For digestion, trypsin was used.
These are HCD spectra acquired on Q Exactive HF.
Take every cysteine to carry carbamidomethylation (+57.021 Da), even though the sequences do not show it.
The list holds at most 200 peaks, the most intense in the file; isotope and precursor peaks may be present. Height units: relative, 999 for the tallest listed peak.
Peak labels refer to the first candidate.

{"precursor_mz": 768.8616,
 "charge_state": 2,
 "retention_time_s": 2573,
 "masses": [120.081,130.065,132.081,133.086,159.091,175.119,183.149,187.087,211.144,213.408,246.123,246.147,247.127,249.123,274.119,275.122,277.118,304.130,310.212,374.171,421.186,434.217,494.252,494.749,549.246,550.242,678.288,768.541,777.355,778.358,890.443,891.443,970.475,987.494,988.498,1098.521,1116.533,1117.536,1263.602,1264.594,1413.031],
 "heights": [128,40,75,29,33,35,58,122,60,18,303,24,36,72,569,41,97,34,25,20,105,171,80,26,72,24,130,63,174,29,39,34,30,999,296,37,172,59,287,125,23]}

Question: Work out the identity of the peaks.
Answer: 175.119 = y1 +R | 434.217 = y3 +MQ | 549.246 = y4 +D | 678.288 = y5 +E | 777.355 = y6 +V | 890.443 = y7 +L | 987.494 = y8 +P | 494.252 = y8 2+ | 1116.533 = y9 +E | 1263.602 = y10 +F | 274.119 = b2 +SW | 421.186 = b3 +F | 1098.521 = y9-H2O | 970.475 = b8-H2O | 246.123 = a2 | 183.149 = internal PL-CO | 211.144 = internal PL | 249.123 = internal FE-CO | 277.118 = internal FE | 310.212 = internal PLV | 374.171 = internal FEP | 120.081 = Imm-F | 159.091 = Imm-W | 247.127 = a2 isotope | 275.122 = b2 isotope | 494.749 = y8 2+ isotope | 778.358 = y6 isotope | 891.443 = y7 isotope | 988.498 = y8 isotope | 1117.536 = y9 isotope | 1264.594 = y10 isotope

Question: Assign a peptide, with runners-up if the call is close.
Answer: SWFEPLVEDMQR
Estimated confidence: confident

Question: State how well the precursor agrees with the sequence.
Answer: The computed m/z is 768.8612; the error is therefore +0.5 ppm.